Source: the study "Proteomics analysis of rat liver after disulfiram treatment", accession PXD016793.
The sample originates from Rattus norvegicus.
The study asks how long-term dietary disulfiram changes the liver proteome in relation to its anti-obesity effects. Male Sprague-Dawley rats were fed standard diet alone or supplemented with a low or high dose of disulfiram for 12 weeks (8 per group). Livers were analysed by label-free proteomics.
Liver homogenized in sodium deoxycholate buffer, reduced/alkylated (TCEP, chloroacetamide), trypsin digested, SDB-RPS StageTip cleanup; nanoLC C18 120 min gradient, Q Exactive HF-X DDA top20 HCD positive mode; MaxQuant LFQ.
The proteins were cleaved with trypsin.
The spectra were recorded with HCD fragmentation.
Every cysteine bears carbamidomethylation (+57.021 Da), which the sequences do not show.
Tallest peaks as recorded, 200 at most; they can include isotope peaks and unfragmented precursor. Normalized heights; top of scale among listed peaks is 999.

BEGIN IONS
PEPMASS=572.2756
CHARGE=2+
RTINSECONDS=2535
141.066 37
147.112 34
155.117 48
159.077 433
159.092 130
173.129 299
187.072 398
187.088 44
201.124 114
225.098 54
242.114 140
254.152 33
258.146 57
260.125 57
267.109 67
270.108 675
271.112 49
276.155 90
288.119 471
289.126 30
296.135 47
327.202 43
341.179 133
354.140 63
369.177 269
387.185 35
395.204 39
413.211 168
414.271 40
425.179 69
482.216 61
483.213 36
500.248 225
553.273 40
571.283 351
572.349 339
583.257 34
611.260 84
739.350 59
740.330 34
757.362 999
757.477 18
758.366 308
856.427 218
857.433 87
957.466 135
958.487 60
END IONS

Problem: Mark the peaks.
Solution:
147.112 → y1 +K
276.155 → y2 +E
413.211 → y3 +H
500.248 → y4 +S
757.362 → y6 +WA
856.427 → y7 +V
957.466 → y8 +T
187.072 → b2 +DA
288.119 → b3 +T
387.185 → b4 +V
258.146 → y2-H2O
395.204 → y3-H2O
483.213 → y4-NH3
553.273 → y5-H2O
739.350 → y6-H2O
740.330 → y6-NH3
270.108 → b3-H2O
369.177 → b4-H2O
159.077 → a2
260.125 → a3
173.129 → TV-CO internal
201.124 → TV internal
225.098 → SH internal
267.109 → HE internal
296.135 → ASH internal
354.140 → SHE internal
425.179 → ASHE internal
482.216 → WASH internal
159.092 → W immonium
271.112 → b3-H2O iso1
758.366 → y6 iso1
857.433 → y7 iso1

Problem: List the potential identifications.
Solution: DATVWASHEK
Match probability: 99%

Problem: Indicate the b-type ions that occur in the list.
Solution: b2, b3 and b4.

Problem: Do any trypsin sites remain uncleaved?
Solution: None.

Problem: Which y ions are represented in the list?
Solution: y1, y2, y3, y4, y6, y7 and y8.